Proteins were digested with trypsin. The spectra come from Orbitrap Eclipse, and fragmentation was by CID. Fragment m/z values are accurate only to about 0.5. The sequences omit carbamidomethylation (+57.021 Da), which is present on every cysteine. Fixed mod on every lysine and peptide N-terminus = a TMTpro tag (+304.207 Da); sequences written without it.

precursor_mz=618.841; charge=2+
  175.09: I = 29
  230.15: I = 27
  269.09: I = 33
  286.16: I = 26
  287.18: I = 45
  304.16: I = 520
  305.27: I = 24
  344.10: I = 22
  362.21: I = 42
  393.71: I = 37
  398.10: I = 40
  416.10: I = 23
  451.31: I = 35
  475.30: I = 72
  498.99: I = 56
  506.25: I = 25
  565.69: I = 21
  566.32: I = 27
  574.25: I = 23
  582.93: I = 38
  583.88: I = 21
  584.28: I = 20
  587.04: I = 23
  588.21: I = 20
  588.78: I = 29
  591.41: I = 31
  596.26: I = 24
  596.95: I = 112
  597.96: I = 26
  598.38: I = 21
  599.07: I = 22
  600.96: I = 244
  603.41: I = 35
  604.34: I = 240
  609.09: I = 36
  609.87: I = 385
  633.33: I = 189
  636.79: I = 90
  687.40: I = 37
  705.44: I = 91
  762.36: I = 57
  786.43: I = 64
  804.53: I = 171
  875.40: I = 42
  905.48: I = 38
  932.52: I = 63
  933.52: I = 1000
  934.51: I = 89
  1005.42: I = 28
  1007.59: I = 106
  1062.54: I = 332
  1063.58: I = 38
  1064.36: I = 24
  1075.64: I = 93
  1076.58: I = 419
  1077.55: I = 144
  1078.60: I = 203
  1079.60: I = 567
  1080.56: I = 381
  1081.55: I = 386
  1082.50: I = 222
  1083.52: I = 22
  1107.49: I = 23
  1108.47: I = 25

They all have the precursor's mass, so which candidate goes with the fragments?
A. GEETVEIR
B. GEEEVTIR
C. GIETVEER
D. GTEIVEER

GIETVEER, choice C.

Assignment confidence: very high, 99%
Assignments:
y1	175.09
y2-H2O	286.16
y2-NH3	287.18
y2	304.16
b1	362.21
y3-NH3	416.10
b2	475.30
b3	604.34
precursor-H2O(2+)	609.87
y5	633.33
b4-H2O	687.40
b4	705.44
y6	762.36
b5-H2O	786.43
b5	804.53
y7	875.40
a6	905.48
b6	933.52
b6 iso1	934.51
b7	1062.54
b7 iso1	1063.58